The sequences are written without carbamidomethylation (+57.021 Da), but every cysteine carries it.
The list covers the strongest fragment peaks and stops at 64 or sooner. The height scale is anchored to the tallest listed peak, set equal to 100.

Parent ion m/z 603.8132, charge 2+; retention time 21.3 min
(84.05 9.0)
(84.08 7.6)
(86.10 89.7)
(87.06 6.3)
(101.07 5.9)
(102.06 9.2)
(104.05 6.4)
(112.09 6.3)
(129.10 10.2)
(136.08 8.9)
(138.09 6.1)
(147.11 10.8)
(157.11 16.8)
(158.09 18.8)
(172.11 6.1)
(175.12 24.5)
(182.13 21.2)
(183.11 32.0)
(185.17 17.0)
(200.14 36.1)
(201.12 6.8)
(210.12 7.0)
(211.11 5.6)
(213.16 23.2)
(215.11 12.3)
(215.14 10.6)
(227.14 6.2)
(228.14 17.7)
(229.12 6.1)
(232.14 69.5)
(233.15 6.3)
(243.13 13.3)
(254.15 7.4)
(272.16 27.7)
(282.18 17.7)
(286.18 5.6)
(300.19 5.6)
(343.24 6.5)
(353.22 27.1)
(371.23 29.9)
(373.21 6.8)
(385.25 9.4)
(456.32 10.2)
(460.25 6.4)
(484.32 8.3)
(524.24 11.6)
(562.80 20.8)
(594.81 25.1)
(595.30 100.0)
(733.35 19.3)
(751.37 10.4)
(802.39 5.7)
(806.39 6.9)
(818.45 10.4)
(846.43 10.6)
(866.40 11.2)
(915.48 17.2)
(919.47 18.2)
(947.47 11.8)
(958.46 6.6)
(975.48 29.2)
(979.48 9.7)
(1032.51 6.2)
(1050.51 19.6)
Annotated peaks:
y1 +R	175.12
y2 +G	232.14
y7	806.39
y8 +L	919.47
y8 2+	460.25
y9 +M	1050.51
b6	733.35
b7 +I	846.43
b8 +E	975.48
b9 +G	1032.51
y1-H2O	157.11
y1-NH3	158.09
y2-NH3	215.11
b8-NH3	958.46
a7	818.45
parent-H2O 2+	594.81
parent-NH3 2+	595.30
internal LS-H2O	183.11
internal LS	201.12
imm(E-H2O)	84.05
imm(L/I)	86.10
imm(N)	87.06
imm(E)	102.06
imm(M)	104.05
imm(R-NH3)	112.09
Candidate: RMLSMNIEGR
How sure: 99%
Chemical formula: C48H87N17O15S2
Explained intensity: 54%
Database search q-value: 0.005
Protein match: Nucleoprotein (NP, A0A6G9JWQ2)
Precursor neutral mass: 1205.612 Da
Order not shown by the fragments: S4-N6
Probable second peptide in the scan: QVLDNLTM(+15.99)EK, 2+, precursor 603.81. Ions: y1 147.11, b2 228.14, y4 524.24, y6 751.37, y7 866.40, y8 979.48

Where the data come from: The study covers Influenza B virus and Influenza B virus (B/Yamanashi/61/2008). The sample: strain: B/Yamanashi/61/2008; extract: in-gel tryptic digest. Cleaved with trypsin. Note that the instrument was Q Exactive.